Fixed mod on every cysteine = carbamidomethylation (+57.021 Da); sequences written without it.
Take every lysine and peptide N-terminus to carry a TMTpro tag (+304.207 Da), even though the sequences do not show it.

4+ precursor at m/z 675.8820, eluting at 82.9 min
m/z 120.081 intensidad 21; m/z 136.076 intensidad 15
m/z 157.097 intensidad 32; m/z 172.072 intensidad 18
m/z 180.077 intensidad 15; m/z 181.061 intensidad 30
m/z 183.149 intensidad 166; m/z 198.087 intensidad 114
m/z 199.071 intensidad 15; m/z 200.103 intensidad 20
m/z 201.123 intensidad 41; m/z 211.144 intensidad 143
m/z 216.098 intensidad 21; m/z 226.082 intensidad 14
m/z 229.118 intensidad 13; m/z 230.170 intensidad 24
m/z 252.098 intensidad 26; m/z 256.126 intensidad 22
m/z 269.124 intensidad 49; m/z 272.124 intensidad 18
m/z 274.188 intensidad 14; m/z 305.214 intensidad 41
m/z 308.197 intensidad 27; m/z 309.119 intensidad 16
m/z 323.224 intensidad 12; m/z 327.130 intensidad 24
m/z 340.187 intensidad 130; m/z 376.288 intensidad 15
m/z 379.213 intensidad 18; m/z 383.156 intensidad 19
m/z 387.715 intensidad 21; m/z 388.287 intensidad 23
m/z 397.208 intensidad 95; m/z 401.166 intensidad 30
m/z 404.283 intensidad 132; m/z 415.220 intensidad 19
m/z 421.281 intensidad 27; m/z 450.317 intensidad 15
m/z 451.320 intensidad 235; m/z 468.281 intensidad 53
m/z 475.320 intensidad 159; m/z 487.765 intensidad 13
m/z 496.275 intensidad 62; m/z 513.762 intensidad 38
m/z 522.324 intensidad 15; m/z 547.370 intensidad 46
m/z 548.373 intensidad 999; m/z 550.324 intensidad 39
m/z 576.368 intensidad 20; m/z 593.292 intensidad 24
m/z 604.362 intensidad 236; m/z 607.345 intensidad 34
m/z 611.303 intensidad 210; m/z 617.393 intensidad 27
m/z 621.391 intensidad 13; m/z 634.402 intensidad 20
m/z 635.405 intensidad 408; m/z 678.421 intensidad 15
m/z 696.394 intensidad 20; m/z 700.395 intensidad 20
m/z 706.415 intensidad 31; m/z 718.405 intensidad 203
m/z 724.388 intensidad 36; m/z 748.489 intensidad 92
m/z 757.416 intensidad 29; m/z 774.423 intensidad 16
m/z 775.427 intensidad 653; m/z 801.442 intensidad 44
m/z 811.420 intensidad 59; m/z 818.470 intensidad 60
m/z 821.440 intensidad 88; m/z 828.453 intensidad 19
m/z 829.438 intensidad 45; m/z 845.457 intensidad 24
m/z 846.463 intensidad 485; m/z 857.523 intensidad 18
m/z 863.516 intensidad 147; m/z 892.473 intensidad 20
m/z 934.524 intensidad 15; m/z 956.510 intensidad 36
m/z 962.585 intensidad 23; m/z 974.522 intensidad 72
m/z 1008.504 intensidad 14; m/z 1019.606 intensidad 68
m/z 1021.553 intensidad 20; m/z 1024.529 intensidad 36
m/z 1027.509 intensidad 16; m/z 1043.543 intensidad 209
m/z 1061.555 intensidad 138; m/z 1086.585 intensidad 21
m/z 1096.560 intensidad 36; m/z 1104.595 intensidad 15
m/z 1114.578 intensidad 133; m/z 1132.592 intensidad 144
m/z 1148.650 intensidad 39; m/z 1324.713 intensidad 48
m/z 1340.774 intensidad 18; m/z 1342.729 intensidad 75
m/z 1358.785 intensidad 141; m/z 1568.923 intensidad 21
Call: VAENGAQSAPLPLEGVDISPK
Assignment confidence: 99%
Molecular formula: C107[13C]14H200N26[15N]4O38
Calculated mass: 2699.4991 Da
Precursor error: -0.1 ppm
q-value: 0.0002
Source protein: Peptidyl-prolyl cis-trans isomerase FKBP4 (Fkbp4, Q9QVC8)
Measured neutral mass: 2699.499 Da
Order not shown by the fragments: P10-L11, P12-L13
What each peak is: 451.320 = y(1), 548.373 = y(2), 635.405 = y(3), 748.489 = y(4), 863.516 = y(5), 962.585 = y(6), 1019.606 = y(7), 1148.650 = y(8), 1358.785 = y(10), 1568.923 = y(12), 404.283 = b(1), 475.320 = b(2), 604.362 = b(3), 718.405 = b(4), 775.427 = b(5), 846.463 = b(6), 974.522 = b(7), 1061.555 = b(8), 1132.592 = b(9), 1342.729 = b(11), 617.393 = y(3)-H2O, 1340.774 = y(10)-H2O, 1104.595 = y(19)-H2O²⁺, 700.395 = b(4)-H2O, 757.416 = b(5)-H2O, 828.453 = b(6)-H2O, 829.438 = b(6)-NH3, 956.510 = b(7)-H2O, 1043.543 = b(8)-H2O, 1114.578 = b(9)-H2O, 1324.713 = b(11)-H2O, 376.288 = a(1), 576.368 = a(3), 818.470 = a(6), 157.097 = internal GV, 172.072 = internal NG, 183.149 = internal PL-CO, 198.087 = internal QS-H2O, 200.103 = internal AQ, 201.123 = internal IS, 211.144 = internal PL, 216.098 = internal QS, 229.118 = internal DI, 272.124 = internal GVD, 308.197 = internal PLP, 340.187 = internal PLE, 397.208 = internal PLEG, 401.166 = internal EGVD, 415.220 = internal VDIS, 421.281 = internal PLPL, 496.275 = internal PLEGV, 550.324 = internal PLPLE, 607.345 = internal PLPLEG, 611.303 = internal PLEGVD, 305.214 = tag ion

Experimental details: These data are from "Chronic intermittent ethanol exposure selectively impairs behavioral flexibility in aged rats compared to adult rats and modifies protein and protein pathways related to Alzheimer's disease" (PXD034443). Sample origin: Rattus norvegicus. Recorded for this sample: material: hippocampus; time: young adult (8 weeks old at start); tmt mix: ethanol gavage and water gavage rats; fraction: 23. Digestion protease: trypsin. The peptides were measured on Q Exactive HF.